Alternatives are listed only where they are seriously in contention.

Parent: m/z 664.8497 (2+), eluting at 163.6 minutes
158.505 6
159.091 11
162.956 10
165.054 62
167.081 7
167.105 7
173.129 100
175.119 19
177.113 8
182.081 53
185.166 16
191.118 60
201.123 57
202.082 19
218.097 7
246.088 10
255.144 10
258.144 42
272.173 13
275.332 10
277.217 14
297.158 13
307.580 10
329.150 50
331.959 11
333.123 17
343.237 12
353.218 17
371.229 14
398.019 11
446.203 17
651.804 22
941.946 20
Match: TVGILSNMIAFY (90%)
Modified residues: none
Mass error: +0.2 ppm
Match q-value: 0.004
Peptide ends: one end was not made by the enzyme
Order not fixed by the main ion series: T1-V2, L5-A10
Annotation: {"182.081": "y1", "329.150": "y2", "201.123": "b2", "258.144": "b3", "371.229": "b4", "353.218": "b4-H2O", "173.129": "a2", "202.082": "SN internal", "218.097": "NM-CO internal", "246.088": "NM internal", "333.123": "SNM internal", "446.203": "LSNM internal"}

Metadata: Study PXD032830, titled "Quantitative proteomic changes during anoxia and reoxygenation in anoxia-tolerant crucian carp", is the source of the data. Experimental condition: organism: Carassius carassius. Digestion was done with trypsin. Measurements were performed with Q Exactive as the instrument.